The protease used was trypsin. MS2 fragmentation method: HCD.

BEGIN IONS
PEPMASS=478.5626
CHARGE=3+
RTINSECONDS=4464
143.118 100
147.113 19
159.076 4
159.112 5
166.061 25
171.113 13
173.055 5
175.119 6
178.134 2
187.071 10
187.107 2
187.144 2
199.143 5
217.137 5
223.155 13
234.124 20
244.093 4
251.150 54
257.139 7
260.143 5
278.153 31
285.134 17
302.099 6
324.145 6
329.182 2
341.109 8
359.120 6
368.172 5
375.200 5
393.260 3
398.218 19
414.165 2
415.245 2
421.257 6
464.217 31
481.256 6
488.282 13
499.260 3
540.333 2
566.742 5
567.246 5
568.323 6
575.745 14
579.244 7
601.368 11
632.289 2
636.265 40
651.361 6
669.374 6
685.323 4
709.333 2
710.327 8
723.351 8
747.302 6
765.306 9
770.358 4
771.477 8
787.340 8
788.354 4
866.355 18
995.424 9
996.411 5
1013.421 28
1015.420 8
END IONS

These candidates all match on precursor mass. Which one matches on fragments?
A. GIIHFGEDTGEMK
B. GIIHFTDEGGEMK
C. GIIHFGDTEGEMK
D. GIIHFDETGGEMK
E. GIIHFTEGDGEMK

The answer is GIIHFTEGDGEMK, option E.

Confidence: firm, 99%
Interpreted peaks: 147.113: y1, 278.153: y2, 464.217: y4, 579.244: y5, 636.265: y6, 765.306: y7, 866.355: y8, 1013.421: y9, 575.745: y10++, 632.289: y11++, 171.113: b2, 421.257: b4, 568.323: b5, 669.374: b6, 260.143: y2-H2O, 747.302: y7-H2O, 566.742: y10-H2O++, 651.361: b6-H2O, 143.118: a2, 393.260: a4, 173.055: int(GD), 223.155: int(IH-CO), 251.150: int(IH), 257.139: int(HF-CO), 285.134: int(HF), 302.099: int(EGD), 359.120: int(EGDG), 398.218: int(IHF), 567.246: y10-H2O++ isotope
Likely co-fragmented peptide: GEGLIIAER, 2+, precursor 479.27. Ions: 175.119: y1, 187.071: b2, 244.093: b3, 375.200: y3, 488.282: y4, 601.368: y5, 771.477: y7